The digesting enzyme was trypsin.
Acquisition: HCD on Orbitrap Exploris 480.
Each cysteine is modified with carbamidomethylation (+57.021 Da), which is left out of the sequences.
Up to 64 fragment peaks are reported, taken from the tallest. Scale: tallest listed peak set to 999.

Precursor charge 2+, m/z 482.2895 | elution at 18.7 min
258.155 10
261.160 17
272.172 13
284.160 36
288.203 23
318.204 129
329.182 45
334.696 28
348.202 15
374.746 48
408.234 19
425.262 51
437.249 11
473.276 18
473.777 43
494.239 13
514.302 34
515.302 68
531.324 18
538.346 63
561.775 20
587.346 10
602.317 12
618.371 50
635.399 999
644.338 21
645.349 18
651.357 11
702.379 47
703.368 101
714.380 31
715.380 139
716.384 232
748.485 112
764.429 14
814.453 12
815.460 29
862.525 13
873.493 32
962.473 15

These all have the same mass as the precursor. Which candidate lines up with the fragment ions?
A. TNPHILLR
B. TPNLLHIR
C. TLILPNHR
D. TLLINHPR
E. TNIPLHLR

Candidate E. The b and y ion matches total 4 for A, 4 for B, 1 for C, 2 for D and 9 for E.

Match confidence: very strong, 99%
Ion assignments: 635.399 [y5]; 318.204 [y5^2]; 748.485 [y6]; 538.346 [y4]; 425.262 [y3]; 618.371 [y5-NH3]; 374.746 [y6^2]; 329.182 [b3]; 473.777 [precursor-NH3^2]; 288.203 [y2]; 408.234 [y3-NH3]; 348.202 [PLH internal]; 862.525 [y7]